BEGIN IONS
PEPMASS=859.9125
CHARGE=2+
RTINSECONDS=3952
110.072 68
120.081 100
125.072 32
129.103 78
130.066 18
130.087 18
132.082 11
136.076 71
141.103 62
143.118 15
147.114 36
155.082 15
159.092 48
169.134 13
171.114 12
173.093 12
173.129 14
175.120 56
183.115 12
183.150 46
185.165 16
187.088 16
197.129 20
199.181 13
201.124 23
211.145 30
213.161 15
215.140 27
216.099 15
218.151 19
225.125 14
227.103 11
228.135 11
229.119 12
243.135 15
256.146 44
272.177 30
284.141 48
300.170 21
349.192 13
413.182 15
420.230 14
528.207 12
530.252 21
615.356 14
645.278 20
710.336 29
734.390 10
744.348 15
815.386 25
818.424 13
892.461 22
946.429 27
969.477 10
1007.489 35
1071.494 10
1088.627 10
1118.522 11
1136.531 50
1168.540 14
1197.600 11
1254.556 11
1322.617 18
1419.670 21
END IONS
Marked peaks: 147.11 (y1 +K), 218.15 (y2 +A), 349.19 (y3 +M), 420.23 (y4 +A), 734.39 (y7 +NSL), 892.46 (y9 +GT), 1007.49 (y10 +D), 1136.53 (y11 +E), 1322.62 (y12 +W), 1419.67 (y13 +P), 710.34 (y13^2), 300.17 (b2 +LW), 129.10 (y1-H2O), 130.09 (y1-NH3), 201.12 (y2-NH3), 1118.52 (y11-H2O), 272.18 (a2), 413.18 (PWE internal), 159.09 (Imm-W)
ID: LWPWEDGTNSLAMAK (0.99)
PTMs: none
Elemental formula: C78H115N19O23S
Calculated mass: 1717.8134 Da
Intensity explained: 32%
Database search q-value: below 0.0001

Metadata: Protease for the digest: trypsin. Note that fragmentation was by HCD.